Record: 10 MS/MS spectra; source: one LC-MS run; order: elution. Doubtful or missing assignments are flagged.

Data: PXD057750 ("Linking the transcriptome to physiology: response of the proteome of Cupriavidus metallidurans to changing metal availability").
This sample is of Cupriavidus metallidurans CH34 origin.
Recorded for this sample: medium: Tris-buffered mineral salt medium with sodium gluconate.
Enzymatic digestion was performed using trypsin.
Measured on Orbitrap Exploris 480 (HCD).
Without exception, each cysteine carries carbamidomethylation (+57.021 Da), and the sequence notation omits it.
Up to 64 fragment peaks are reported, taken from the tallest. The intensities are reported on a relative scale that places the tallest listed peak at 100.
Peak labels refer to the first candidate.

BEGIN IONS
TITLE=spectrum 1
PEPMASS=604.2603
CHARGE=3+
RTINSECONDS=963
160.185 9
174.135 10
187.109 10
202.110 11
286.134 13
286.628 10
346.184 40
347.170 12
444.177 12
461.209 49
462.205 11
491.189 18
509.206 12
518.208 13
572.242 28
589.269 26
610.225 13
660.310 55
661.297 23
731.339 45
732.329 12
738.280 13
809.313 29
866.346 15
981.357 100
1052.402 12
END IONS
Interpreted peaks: 286.134 is y5-H2O^2, 286.628 is y5-NH3^2, 347.170 is y3, 444.177 is y4-NH3, 461.209 is y4, 491.189 is b12^2, 509.206 is b6, 572.242 is y5-NH3, 589.269 is y5, 660.310 is y6, 731.339 is y7, 738.280 is b9, 866.346 is b11, 981.357 is b12
Peptide call: GDAGAHGDGGADVAAQNGDR
ID confidence: 90%

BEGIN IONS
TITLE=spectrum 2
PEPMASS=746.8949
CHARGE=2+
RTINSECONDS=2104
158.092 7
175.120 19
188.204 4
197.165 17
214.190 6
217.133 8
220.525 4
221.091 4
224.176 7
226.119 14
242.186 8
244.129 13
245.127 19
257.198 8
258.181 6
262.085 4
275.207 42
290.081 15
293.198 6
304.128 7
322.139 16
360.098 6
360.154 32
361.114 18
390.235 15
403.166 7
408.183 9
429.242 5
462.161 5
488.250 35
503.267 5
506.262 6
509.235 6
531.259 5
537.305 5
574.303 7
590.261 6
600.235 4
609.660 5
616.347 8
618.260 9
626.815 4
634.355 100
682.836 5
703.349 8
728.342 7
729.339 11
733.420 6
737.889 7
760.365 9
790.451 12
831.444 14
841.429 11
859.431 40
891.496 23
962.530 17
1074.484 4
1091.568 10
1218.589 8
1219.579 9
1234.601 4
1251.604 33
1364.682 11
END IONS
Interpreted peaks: 214.190 is a2, 217.133 is internal PF-CO, 224.176 is b2-H2O, 242.186 is b2, 244.129 is internal DK, 245.127 is internal PF, 257.198 is y2-H2O, 258.181 is y2-NH3, 262.085 is internal CE-CO, 275.207 is y2, 290.081 is internal CE, 360.154 is internal PFD, 390.235 is y3, 403.166 is internal ICE, 488.250 is internal PFDK, 503.267 is a4, 531.259 is b4, 537.305 is y4, 616.347 is y5-H2O, 634.355 is y5, 682.836 is y12^2, 703.349 is b6, 733.420 is y6, 737.889 is precursor-H2O^2, 760.365 is b7, 790.451 is y7, 831.444 is a8, 841.429 is b8-H2O, 859.431 is b8, 891.496 is y8, 962.530 is y9, 1091.568 is y10, 1218.589 is b11, 1234.601 is y11-NH3, 1251.604 is y11, 1364.682 is y12
Peptide call: KICEATGVPFDKK
ID confidence: 99%

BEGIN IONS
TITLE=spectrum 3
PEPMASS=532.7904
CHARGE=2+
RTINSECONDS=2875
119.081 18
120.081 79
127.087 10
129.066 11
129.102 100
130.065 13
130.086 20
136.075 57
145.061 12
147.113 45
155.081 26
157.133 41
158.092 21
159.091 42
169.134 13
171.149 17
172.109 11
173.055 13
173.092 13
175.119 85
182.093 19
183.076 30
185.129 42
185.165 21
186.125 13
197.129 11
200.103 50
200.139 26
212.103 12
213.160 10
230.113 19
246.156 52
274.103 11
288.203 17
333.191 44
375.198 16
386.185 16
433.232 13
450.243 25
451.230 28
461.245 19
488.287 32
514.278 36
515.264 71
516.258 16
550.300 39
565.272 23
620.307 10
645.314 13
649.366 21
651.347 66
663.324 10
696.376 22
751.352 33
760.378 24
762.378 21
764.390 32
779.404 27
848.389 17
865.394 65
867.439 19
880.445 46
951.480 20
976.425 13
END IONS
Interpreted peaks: 136.075 is Imm-Y, 157.133 is a2, 158.092 is y1-NH3, 175.119 is y1, 185.129 is b2, 246.156 is y2, 375.198 is y3, 488.287 is y4, 651.347 is y5, 762.378 is y6-NH3, 779.404 is y6, 880.445 is y7, 951.480 is y8
Peptide call: LATQYLEAR
ID confidence: 99%
Further peaks fit a co-eluting peptide: AQNWDQFR, 2+, precursor 532.75. Ions: 200.103 is b2, 450.243 is y3, 565.272 is y4, 751.352 is y5, 865.394 is y6

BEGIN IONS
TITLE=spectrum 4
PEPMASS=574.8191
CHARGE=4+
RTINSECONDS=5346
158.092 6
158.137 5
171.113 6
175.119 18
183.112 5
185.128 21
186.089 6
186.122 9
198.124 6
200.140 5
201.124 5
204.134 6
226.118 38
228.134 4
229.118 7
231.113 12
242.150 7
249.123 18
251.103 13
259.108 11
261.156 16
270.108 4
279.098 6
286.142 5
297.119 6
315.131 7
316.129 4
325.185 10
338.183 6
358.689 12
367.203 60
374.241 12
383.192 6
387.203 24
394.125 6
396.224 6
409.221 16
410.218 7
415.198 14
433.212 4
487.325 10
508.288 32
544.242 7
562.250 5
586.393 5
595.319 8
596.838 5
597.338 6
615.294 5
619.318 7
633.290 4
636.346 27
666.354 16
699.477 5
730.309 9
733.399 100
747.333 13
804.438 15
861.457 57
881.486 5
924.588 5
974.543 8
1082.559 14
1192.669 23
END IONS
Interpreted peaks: 158.092 is y1-NH3, 175.119 is y1, 185.128 is b2, 595.319 is y5, 596.838 is y11^2, 597.338 is y11^2 isotope, 666.354 is y6, 881.486 is y8, 1192.669 is y11
Peptide call: ALIDYDATLKPTLSKAGYVTR
ID confidence: 90%
Further peaks fit a co-eluting peptide: EFGVEANIGAPQVAYR, 3+, precursor 574.29. Ions: 338.183 is y2, 409.221 is y3, 508.288 is y4, 562.250 is b5, 633.290 is b6, 636.346 is y5, 733.399 is y6, 747.333 is b7, 804.438 is y7, 861.457 is y8, 974.543 is y9

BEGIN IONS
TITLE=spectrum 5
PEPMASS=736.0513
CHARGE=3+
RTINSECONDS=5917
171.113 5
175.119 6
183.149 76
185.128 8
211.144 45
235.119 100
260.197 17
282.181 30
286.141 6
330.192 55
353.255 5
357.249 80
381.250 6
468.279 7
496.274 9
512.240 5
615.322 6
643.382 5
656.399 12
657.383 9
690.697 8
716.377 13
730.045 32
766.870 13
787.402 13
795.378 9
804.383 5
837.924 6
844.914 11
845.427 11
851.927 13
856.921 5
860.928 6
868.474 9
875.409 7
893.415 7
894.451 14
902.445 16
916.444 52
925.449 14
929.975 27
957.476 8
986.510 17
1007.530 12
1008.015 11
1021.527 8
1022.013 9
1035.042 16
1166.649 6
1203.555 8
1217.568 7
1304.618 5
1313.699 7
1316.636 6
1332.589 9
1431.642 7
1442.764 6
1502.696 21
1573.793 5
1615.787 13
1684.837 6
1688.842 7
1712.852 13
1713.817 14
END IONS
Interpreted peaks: 171.113 is internal AV, 183.149 is internal PL-CO, 185.128 is internal LA, 211.144 is internal PL, 235.119 is b2, 260.197 is y2, 282.181 is internal PLA, 286.141 is internal AVD, 330.192 is b3-H2O, 357.249 is y3, 381.250 is internal PLAV, 468.279 is y4-H2O, 496.274 is internal PLAVD, 615.322 is b6-H2O, 656.399 is y6, 730.045 is precursor-H2O^3, 766.870 is b14-H2O^2, 787.402 is y14^2, 795.378 is b15-H2O^2, 804.383 is b15^2, 844.914 is y15^2, 851.927 is b16-H2O^2, 860.928 is b16^2, 868.474 is y8, 875.409 is b8-H2O, 893.415 is b8, 894.451 is y16^2, 916.444 is b17-H2O^2, 925.449 is b17^2, 929.975 is y17^2, 986.510 is y18^2, 1022.013 is b19-NH3^2, 1035.042 is y19^2, 1166.649 is y11, 1313.699 is y12, 1442.764 is y13, 1573.793 is y14, 1688.842 is y15
Peptide call: HPLAVDMEFAARPDGLEPLK
ID confidence: 99%

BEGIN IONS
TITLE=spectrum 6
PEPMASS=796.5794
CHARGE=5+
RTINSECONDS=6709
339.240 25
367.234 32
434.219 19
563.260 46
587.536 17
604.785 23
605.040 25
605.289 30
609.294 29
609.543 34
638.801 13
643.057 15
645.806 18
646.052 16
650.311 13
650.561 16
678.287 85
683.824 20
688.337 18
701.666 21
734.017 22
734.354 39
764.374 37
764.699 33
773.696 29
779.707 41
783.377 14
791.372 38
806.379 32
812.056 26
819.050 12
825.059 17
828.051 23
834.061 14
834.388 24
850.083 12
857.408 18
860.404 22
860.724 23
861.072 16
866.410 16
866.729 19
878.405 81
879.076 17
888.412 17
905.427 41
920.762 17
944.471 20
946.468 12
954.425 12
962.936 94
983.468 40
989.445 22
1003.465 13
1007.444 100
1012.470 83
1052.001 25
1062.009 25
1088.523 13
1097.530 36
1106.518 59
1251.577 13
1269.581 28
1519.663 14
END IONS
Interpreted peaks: 434.219 is y3, 563.260 is y4, 678.287 is y5, 688.337 is b7-H2O, 791.372 is y6, 860.404 is y7-H2O, 878.405 is y7, 989.445 is y8-H2O, 1007.444 is y8, 1106.518 is y9, 1251.577 is y10-H2O, 1269.581 is y10, 1519.663 is y12
Peptide call: LPPDAPDRDTPPSYTRPGLEHFSYYVESLDEMQR
ID confidence: 90%

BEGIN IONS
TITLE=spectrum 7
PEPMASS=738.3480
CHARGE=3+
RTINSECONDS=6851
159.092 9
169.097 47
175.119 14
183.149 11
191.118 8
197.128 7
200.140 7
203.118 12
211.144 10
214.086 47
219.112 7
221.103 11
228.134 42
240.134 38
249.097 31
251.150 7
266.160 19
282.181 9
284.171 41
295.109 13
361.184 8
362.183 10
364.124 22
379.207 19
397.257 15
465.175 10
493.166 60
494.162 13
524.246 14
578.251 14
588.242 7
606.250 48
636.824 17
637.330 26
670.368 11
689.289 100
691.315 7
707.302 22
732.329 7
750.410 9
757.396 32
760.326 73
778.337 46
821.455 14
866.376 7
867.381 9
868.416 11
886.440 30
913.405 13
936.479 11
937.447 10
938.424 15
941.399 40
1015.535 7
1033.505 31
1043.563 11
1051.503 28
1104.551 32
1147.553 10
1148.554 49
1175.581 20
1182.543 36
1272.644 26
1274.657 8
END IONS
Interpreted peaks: 159.092 is Imm-W, 169.097 is internal PA, 191.118 is internal AF-CO, 219.112 is internal AF, 221.103 is a2, 240.134 is internal PAA, 249.097 is b2, 251.150 is internal LH, 266.160 is y2-H2O, 284.171 is y2, 364.124 is b3, 379.207 is y6^2, 397.257 is y3, 465.175 is a4, 493.166 is b4, 588.242 is b5-H2O, 606.250 is b5, 636.824 is y11^2, 637.330 is y11^2 isotope, 670.368 is y5, 689.289 is b6-H2O, 707.302 is b6, 757.396 is y6, 760.326 is b7-H2O, 778.337 is b7, 868.416 is y7-H2O, 886.440 is y7, 913.405 is a8, 941.399 is b8, 1033.505 is y8, 1051.503 is y18^2, 1104.551 is y9, 1175.581 is y10, 1272.644 is y11
Peptide call: (pyro)-QHDELTAYPAAFESSWLHK
ID confidence: 99%

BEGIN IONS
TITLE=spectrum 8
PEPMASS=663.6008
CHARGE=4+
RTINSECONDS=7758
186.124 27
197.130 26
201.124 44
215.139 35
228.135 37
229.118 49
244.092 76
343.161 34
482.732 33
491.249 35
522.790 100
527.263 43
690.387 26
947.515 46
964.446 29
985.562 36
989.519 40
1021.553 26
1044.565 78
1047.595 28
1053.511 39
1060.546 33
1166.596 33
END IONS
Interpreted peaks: 197.130 is internal VP, 228.135 is internal VQ, 244.092 is internal QD, 343.161 is internal VQD, 482.732 is b11-H2O^2, 491.249 is y5, 522.790 is y10^2, 527.263 is b12^2, 947.515 is y9, 989.519 is b12-CH4SO, 1044.565 is y10, 1053.511 is b12, 1166.596 is b13
Peptide call: IGAHAM(ox)LGGASALVQDVPPFVIAASDK
ID confidence: 60%

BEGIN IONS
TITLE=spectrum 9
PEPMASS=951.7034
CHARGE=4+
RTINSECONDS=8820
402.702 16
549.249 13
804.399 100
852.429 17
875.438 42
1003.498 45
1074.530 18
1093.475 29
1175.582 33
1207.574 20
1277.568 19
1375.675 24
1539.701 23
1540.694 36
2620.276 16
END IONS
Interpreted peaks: 402.702 is y6^2, 804.399 is y6, 875.438 is y7, 1003.498 is y8, 1074.530 is y9, 1093.475 is b9, 1175.582 is y10, 1539.701 is b13, 1540.694 is b28-NH3^2
Peptide call: HQTPFYDFGLAFDPM(ox)AISPNYSITAQAPEFQQR
ID confidence: 90%

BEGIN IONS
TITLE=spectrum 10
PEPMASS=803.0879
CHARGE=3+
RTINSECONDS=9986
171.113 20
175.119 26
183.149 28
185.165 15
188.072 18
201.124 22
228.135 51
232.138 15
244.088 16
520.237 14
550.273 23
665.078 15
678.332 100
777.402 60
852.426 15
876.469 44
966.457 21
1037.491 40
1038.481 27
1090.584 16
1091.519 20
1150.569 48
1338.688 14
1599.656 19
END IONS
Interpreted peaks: 171.113 is internal VA, 175.119 is y1, 228.135 is internal VGA, 232.138 is y2, 550.273 is y6, 678.332 is y8, 777.402 is y9, 876.469 is y10
Peptide call: FTNECVAPTAIITLVVGAGGGFGR
ID confidence: 90%